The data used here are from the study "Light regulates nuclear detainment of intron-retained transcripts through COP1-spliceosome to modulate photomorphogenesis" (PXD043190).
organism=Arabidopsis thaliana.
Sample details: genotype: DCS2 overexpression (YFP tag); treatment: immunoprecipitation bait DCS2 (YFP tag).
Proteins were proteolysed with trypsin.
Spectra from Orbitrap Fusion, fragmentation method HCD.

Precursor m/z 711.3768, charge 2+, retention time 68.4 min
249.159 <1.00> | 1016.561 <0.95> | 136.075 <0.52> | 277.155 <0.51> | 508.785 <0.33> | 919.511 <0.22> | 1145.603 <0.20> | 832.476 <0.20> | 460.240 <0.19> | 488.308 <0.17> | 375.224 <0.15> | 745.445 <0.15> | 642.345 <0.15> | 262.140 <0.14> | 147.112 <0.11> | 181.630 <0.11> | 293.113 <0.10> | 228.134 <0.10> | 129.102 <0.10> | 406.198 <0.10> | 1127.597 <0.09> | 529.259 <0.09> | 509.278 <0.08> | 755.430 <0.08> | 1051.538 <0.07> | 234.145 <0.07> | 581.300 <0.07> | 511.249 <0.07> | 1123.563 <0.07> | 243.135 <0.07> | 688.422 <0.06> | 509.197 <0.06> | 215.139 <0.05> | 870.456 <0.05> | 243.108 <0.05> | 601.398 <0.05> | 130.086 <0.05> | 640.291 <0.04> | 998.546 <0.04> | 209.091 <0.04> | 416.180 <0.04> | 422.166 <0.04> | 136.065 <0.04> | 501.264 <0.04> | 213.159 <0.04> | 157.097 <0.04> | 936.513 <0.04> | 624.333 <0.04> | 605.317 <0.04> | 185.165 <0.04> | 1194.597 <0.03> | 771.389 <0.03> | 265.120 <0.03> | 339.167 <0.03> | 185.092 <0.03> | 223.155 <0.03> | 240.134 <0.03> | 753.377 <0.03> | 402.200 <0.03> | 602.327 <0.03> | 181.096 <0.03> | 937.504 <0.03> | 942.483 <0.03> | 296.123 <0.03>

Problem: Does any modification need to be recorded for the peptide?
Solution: Negative.

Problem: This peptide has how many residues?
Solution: Residues: 13.

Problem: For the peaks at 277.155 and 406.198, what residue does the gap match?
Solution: The gap equals 129.043 and corresponds to glutamate (E), which has a residue mass of 129.043.

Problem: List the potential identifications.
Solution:
1. LYEPSSGSIIIDK (confidence 99%)

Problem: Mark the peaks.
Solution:
147.11  y1
262.14  y2
375.22  y3
488.31  y4
601.40  y5
688.42  y6
745.45  y7
832.48  y8
919.51  y9
1016.56  y10
508.79  y10++
1145.60  y11
277.16  b2
406.20  b3
129.10  y1-H2O
130.09  y1-NH3
998.55  y10-H2O
1127.60  y11-H2O
249.16  a2
157.10  int PS-CO
185.09  int PS
265.12  int YE-CO
293.11  int YE
416.18  int PSSGS
529.26  int PSSGSI
136.08  Y immonium

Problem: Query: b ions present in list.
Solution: b2 and b3.